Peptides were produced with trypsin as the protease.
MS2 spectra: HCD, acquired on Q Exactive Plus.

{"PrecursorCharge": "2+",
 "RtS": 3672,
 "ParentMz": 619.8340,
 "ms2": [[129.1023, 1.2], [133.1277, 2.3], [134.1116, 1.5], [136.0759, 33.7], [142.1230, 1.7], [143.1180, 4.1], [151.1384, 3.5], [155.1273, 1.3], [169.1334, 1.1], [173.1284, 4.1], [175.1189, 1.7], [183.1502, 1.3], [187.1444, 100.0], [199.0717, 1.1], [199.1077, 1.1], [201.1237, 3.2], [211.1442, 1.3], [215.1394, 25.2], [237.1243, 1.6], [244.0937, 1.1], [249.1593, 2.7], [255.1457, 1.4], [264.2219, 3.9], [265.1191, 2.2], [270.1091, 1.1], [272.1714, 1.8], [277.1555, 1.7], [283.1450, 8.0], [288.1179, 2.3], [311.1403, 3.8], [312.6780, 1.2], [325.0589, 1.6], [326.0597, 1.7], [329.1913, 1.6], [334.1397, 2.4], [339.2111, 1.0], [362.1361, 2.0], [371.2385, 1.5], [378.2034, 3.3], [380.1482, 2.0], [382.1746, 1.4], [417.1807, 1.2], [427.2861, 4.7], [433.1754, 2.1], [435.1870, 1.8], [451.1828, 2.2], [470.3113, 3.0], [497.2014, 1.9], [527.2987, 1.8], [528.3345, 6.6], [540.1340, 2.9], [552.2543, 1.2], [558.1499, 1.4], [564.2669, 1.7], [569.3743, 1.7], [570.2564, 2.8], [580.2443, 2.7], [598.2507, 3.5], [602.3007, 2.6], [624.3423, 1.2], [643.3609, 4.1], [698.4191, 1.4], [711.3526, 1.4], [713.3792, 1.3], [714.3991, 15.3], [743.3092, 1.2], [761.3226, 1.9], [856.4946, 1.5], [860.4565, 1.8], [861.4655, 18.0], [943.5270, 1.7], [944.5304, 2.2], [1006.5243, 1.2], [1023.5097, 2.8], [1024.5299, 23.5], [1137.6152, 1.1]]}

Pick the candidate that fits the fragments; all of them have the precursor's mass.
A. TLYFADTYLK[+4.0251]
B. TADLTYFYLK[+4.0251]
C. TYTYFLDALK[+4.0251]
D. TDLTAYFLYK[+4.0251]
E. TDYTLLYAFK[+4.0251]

Answer: A

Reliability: secure, 99%
Explained peaks: 151.14 (y1), 264.22 (y2), 427.29 (y3), 528.33 (y4), 643.36 (y5), 714.40 (y6), 861.47 (y7), 1024.53 (y8), 1137.62 (y9), 215.14 (b2), 378.20 (b3), 133.13 (y1-H2O), 134.11 (y1-NH3), 1006.52 (y8-H2O), 187.14 (a2), 237.12 (internal TY-CO), 249.16 (internal LY-CO), 265.12 (internal TY), 270.11 (internal ADT-H2O), 277.16 (internal LY), 283.15 (internal YF-CO), 288.12 (internal ADT), 311.14 (internal YF), 334.14 (internal FAD), 362.14 (internal DTY-H2O), 380.15 (internal DTY), 382.17 (internal YFA), 435.19 (internal FADT), 451.18 (internal ADTY), 497.20 (internal YFAD), 136.08 (immonium Y)